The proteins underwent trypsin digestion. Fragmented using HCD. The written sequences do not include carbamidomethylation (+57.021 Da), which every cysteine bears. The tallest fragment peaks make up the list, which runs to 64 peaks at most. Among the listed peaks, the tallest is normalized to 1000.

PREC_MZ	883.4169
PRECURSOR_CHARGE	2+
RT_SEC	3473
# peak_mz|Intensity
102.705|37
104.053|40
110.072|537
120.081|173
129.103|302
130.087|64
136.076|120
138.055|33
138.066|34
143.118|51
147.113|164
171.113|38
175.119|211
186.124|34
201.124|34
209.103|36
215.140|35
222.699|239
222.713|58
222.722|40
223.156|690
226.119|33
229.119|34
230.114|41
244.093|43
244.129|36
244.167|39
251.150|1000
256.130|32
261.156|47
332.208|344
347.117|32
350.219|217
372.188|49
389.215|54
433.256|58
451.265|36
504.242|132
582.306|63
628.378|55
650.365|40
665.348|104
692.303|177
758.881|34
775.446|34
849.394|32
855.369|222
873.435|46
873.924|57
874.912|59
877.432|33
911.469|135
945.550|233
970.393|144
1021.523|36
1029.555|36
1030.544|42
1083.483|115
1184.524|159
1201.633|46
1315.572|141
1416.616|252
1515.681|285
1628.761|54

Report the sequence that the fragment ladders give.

Given a precursor m/z of 883.4169 and a charge of 2+, the neutral mass equals 1764.819 Da.

The y ladder begins at 19.018 (water plus a proton) and is read from the C-terminus:
y1 147.113: +128.095 = K
y2 261.156: +114.043 = N
y3 389.215: +128.059 = Q
y4 504.242: +115.027 = D
y6 692.303: +188.061 = a gap that fits G + M, or S + T (order open)
y7 855.369: +163.066 = Y
y8 970.393: +115.024 = D
y9 1083.483: +113.090 = L/I
y10 1184.524: +101.041 = T
y11 1315.572: +131.048 = M
y12 1416.616: +101.044 = T
y13 1515.681: +99.065 = V
y14 1628.761: +113.080 = L/I
Subtracting the last y ion from MH+: 137.07 = H

Start at 1.007 (a proton) and follow the b series from the N-terminus:
b2 251.150: +250.143 = a gap that fits H + L/I (order open)
b3 350.219: +99.069 = V
b4 451.265: +101.046 = T
b5 582.306: +131.041 = M
b 911.469: +329.163 = a stretch of undetermined residues

These steps get as far as HLVTMTLDY{188.061}DQNK, leaving the gaps open. Each L may be isoleucine.

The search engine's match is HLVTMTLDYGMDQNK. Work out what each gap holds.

188.061: GM, 188.062 by calculation
Calculated mass 1764.817 Da; observed 1764.819 Da.

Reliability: almost certain, 99%
Fragment annotation: y1 at 147.11, y2 at 261.16, y3 at 389.22, y4 at 504.24, y6 at 692.30, y7 at 855.37, y8 at 970.39, y9 at 1083.48, y10 at 1184.52, y11 at 1315.57, y12 at 1416.62, y13 at 1515.68, y14 at 1628.76, b2 at 251.15, b3 at 350.22, b4 at 451.27, b5 at 582.31, b8 at 911.47, y1-H2O at 129.10, y1-NH3 at 130.09, y2-NH3 at 244.13, y3-NH3 at 372.19, b3-H2O at 332.21, b4-H2O at 433.26, b6-H2O at 665.35, a2 at 223.16, p-NH3^2 at 874.91, internal-VT at 201.12, internal-TL at 215.14, internal-LD at 229.12, internal-DQ at 244.09, imm(M) at 104.05, imm(H) at 110.07, imm(Y) at 136.08